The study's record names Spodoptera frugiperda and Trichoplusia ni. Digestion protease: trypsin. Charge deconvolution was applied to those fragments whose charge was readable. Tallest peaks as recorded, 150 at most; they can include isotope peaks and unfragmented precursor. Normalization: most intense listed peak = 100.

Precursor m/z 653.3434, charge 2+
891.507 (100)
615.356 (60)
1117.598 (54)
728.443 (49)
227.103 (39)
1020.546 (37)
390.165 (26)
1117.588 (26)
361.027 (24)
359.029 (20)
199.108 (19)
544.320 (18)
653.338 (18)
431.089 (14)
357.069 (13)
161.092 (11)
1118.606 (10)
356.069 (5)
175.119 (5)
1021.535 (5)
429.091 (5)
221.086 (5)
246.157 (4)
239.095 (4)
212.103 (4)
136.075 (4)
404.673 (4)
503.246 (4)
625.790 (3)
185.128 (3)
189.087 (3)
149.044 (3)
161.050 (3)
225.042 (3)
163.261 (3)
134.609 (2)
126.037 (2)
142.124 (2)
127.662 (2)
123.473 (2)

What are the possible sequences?
TSPEYLANLAAR
Confidence: firm

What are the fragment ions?
136.075 → immonium Y
161.092 → a2
175.119 → y1
185.128 → internal LA
189.087 → b2
199.108 → internal PE-CO
227.103 → internal PE
246.157 → y2
390.165 → internal PEY
503.246 → internal PEYL
544.320 → y5
615.356 → y6
653.338 → precursor(2+)
728.443 → y7
891.507 → y8
1020.546 → y9
1117.598 → y10
1118.606 → y10 isotope